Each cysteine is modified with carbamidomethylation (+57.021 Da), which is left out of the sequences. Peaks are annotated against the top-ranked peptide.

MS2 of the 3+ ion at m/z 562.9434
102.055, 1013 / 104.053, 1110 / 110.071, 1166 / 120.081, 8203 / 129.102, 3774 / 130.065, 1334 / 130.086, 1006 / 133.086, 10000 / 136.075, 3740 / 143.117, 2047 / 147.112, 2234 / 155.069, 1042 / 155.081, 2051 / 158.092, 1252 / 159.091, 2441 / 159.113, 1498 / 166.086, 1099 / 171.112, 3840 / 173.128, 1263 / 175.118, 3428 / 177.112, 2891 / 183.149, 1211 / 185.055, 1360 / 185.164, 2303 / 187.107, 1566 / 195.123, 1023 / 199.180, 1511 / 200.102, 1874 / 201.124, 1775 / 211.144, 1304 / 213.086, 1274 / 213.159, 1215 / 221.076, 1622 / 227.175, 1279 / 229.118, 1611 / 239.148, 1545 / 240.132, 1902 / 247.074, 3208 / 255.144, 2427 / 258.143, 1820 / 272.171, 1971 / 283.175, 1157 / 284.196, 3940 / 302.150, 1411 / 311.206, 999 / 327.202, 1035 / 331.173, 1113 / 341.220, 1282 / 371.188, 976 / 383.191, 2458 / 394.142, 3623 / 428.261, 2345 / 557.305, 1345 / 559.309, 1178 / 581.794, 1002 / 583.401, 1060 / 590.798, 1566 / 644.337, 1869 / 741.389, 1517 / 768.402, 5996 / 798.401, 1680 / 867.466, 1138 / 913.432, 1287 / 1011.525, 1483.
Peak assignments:
102.055,imm E
104.053,imm M
120.081,imm F
158.092,y1-NH3+
175.118,y1+
247.074,b2+
255.144,y2-NH3+
272.171,y2+
383.191,PGID internal
394.142,b3+
428.261,y4+
557.305,y5+
581.794,y12-H2O++
590.798,y12++
644.337,y6+
741.389,y7+
798.401,y8+
913.432,y9+
Call: MDFIPGIDGPSEGVPR
Confidence in the match: confident, 99%
Close rivals: n/a
Mods: none | Elemental formula: C74H115N19O24S | Precursor error: +0.0 ppm | Cleavages seen: 11 of 15 | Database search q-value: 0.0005 | Stretches of unproven order: M1-D2, P5-I7, G13-V14

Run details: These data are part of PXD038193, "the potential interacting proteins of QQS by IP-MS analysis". This sample is of Arabidopsis thaliana origin. Sample conditions: material: anthers; time: flower stage 12-15; genotype: QQS overexpression (35S:QQS-Flag); extract: anti-FLAG immunoprecipitation. The proteins were cleaved with trypsin. Instrument = LTQ; fragmentation = HCD.